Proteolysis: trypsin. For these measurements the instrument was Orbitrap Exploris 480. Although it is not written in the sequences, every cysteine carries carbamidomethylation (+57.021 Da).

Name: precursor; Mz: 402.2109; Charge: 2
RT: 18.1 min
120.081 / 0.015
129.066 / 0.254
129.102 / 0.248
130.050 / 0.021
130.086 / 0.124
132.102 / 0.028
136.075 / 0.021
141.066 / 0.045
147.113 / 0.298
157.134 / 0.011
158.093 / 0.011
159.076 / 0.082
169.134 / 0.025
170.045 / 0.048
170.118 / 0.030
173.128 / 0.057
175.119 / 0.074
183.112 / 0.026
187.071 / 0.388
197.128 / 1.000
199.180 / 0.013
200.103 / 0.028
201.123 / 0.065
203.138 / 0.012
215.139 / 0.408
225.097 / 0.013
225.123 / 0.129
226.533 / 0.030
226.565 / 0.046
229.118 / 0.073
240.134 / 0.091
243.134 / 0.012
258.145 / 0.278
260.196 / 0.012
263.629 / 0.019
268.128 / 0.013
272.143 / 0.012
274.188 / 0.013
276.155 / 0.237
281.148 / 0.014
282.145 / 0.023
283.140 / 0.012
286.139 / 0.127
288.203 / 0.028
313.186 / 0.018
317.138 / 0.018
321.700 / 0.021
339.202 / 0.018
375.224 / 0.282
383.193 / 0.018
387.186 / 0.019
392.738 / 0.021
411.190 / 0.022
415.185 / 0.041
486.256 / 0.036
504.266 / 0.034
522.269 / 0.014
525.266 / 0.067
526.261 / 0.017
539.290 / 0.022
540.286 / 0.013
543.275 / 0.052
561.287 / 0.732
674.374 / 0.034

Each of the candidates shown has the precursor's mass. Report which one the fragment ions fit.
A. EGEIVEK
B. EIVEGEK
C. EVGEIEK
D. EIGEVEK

Final answer: D, EIGEVEK. Matches (b and y ions) = 5 for A, 6 for B, 6 for C and 8 for D.

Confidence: firm, 99%
Annotation:
129.102	y1-H2O
130.086	y1-NH3
147.113	y1
159.076	internal GE-CO
187.071	internal GE
201.123	internal EV-CO
215.139	a2
225.123	b2-H2O
229.118	internal EV
243.134	b2
258.145	y2-H2O
268.128	internal GEV-H2O
272.143	y5-H2O²⁺
276.155	y2
281.148	y5²⁺
282.145	b3-H2O
286.139	internal GEV
375.224	y3
411.190	b4-H2O
415.185	internal GEVE
486.256	y4-H2O
504.266	y4
543.275	y5-H2O
561.287	y5
674.374	y6